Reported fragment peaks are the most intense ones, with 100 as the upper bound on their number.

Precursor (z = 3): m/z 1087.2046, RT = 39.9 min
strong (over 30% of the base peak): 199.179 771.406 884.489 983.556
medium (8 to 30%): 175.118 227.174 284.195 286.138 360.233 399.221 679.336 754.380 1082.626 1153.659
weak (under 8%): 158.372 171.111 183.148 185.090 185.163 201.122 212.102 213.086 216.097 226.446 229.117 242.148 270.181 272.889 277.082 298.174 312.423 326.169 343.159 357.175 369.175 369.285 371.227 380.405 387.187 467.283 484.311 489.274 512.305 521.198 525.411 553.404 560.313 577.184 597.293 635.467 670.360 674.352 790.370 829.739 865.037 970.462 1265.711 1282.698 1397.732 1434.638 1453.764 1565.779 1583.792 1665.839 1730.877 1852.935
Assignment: IIGIDLGTTNSC[+57.0215]VSVM[+15.9949]EGNEAVVIPNAEGKR
ID confidence: 0.99
Modified residues: carbamidomethylation on C12 and oxidation on M16
Formula: C136H231N39O49S2
Calculated monoisotopic mass: 3258.6224 Da
Cleavages seen: 15 of 30
Protein's organism: Flavobacterium johnsoniae
Order not fixed by the main ion series: I4-D5, L6-E17, G18-N19, G29-K30
Matched peaks:
175.12,y1 +R
360.23,y3 +GK
489.27,y4 +E
560.31,y5 +A
674.35,y6 +N
771.41,y7 +P
884.49,y8 +I
983.56,y9 +V
1082.63,y10 +V
1153.66,y11 +A
1282.70,y12 +E
1453.76,y14 +GN
227.17,b2 +II
284.20,b3 +G
512.31,b5 +ID
754.38,y7-NH3
1565.78,y15-NH3
1665.84,y16-CH4SO
199.18,a2
484.31,a5
171.11,int. IG
201.12,int. ID-CO
212.10,int. PN
216.10,int. TN
229.12,int. ID
270.18,int. AVV
277.08,int. M[+15.9949]E
286.14,int. GID
387.19,int. DLGT
399.22,int. IGID
597.29,int. PNAEGK

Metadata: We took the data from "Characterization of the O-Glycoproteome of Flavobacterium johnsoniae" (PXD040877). Sampled organism(s): Flavobacterium johnsoniae UW101. Conditions of this sample: strain: UW101; material: soluble fraction; extract: SDS-PAGE gel bands, trypsin digest. The digesting enzyme was trypsin. The experiment used Orbitrap Fusion Lumos as its mass spectrometer.